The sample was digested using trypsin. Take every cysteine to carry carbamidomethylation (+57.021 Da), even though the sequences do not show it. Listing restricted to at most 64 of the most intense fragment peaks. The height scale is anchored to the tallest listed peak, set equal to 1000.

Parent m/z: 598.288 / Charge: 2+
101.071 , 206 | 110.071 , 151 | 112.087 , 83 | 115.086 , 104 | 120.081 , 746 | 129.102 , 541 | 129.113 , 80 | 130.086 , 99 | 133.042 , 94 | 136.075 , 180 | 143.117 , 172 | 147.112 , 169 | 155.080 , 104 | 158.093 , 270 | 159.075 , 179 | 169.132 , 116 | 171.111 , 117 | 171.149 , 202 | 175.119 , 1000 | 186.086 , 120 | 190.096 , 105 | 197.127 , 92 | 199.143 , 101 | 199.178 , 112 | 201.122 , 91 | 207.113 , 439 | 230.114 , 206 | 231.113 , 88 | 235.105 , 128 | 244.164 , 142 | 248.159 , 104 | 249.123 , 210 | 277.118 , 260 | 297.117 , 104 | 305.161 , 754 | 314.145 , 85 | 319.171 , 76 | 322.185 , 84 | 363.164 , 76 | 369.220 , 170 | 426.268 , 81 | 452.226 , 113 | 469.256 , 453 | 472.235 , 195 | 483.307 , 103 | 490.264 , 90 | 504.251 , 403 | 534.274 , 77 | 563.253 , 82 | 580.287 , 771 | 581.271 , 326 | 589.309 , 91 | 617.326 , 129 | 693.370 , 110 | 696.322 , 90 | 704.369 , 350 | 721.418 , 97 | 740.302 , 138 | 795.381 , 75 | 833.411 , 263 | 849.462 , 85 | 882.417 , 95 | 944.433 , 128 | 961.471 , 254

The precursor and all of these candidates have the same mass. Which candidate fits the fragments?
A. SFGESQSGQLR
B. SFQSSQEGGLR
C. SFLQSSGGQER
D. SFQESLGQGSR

Option D, SFQESLGQGSR. b and y ions matched: 3 for A, 5 for B, 3 for C and 9 for D.

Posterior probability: 0.99
Ions assigned: imm. Q 101.071 | imm. R-NH3 112.087 | imm. F 120.081 | imm. R 129.113 | y1-NH3 158.093 | y1 175.119 | a2 207.113 | b2 235.105 | y3 319.171 | b3 363.164 | y9-H2O 2+ 472.235 | y5 504.251 | y6 617.326 | y7 704.369 | y8 833.411 | y9-NH3 944.433 | y9 961.471